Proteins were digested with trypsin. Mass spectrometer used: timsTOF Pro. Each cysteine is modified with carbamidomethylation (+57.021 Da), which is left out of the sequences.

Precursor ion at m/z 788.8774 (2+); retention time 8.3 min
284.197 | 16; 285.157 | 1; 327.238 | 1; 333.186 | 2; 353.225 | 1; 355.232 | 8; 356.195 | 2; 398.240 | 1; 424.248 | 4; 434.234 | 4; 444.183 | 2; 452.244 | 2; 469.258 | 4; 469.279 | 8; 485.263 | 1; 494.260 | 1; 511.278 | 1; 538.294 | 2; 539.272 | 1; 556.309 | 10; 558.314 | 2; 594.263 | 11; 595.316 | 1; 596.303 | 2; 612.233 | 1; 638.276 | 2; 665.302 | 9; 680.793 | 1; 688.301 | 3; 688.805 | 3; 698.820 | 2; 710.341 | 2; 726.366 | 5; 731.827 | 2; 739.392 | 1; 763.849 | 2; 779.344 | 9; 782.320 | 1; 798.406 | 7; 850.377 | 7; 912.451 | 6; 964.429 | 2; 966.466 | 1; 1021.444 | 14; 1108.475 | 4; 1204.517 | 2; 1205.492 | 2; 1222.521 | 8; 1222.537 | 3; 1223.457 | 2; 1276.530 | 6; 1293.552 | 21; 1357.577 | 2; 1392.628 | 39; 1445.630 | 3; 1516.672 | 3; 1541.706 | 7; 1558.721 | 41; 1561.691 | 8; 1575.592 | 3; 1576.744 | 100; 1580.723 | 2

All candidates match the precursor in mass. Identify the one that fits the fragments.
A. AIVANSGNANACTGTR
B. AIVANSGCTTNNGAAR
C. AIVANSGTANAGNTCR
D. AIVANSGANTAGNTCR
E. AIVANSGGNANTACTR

Answer: A
Series b and y, matched ions: 18 for A, 10 for B, 10 for C, 12 for D and 10 for E.

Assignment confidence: secure, 99%
Explained peaks: 1576.744 [parent], 1392.628 [y14], 1293.552 [y13], 284.197 [b3], 1021.444 [y10], 594.263 [y5], 556.309 [b6], 779.344 [y7], 665.302 [y6], 469.279 [b5], 1222.521 [y12], 355.232 [b4], 850.377 [y8], 798.406 [b9], 912.451 [b10], 1276.530 [y13-NH3], 434.234 [y4], 1108.475 [y11], 688.805 [y14-NH3++ 13C], 688.301 [y14-NH3++], 538.294 [b6-H2O], 964.429 [y9], 452.244 [b5-NH3], 333.186 [y3], 638.276 [y13-H2O++], 710.341 [b8-NH3], 1204.517 [y12-H2O], 1205.492 [y12-NH3], 596.303 [b7-NH3], 595.316 [b7-H2O], 327.238 [a4], 398.240 [internal IVAN], 285.157 [internal VAN], 966.466 [b11-NH3], 539.272 [b6-NH3]